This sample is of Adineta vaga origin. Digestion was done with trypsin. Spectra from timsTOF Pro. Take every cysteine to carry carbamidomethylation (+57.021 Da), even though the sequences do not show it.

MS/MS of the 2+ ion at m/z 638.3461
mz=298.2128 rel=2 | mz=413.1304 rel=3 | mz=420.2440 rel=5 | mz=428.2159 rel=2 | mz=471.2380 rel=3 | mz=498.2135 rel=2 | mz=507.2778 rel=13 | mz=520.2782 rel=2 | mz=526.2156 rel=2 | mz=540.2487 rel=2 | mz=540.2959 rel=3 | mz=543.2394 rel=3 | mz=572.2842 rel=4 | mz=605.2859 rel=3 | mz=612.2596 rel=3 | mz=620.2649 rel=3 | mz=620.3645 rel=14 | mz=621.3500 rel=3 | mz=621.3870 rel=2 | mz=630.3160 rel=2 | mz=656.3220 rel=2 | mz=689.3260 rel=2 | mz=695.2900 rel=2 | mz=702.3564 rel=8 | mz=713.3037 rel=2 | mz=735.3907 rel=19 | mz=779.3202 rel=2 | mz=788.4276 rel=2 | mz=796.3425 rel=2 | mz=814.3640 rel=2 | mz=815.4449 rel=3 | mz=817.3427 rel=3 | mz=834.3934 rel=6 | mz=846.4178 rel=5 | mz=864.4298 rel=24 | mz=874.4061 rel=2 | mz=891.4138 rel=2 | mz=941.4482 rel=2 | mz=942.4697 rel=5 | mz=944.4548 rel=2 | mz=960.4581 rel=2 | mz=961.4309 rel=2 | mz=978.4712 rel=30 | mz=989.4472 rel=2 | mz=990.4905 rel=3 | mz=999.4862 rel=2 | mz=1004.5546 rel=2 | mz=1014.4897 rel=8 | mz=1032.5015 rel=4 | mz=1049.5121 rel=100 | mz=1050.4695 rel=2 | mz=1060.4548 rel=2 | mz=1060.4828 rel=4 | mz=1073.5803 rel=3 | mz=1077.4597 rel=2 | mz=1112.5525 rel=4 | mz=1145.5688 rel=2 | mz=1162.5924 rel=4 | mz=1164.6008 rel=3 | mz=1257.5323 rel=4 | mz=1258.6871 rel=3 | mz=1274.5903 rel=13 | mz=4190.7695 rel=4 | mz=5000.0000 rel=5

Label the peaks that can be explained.
- y4, 420.2440
- y5, 507.2778
- y6, 620.3645
- y7, 735.3907
- y8, 864.4298
- y9, 978.4712
- y10, 1049.5121
- y11, 1162.5924
- b3, 298.2128
- b6, 656.3220
- y8-H2O, 846.4178
- y9-H2O, 960.4581
- y11-NH3, 1145.5688
- b11-NH3, 1112.5525
- internal IANE, 428.2159

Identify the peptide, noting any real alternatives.
LIANEDLSTTAK
Reliability: secure, 99%
Other contenders: none

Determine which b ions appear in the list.
b3 and b6.

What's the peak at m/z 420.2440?
You are looking at y4 at m/z 420.2440, which corresponds to the last 4 residues (TTAK), charge 1+.

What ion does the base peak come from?
m/z 1049.5121: y10, the last 10 residues (ANEDLSTTAK), charge 1+.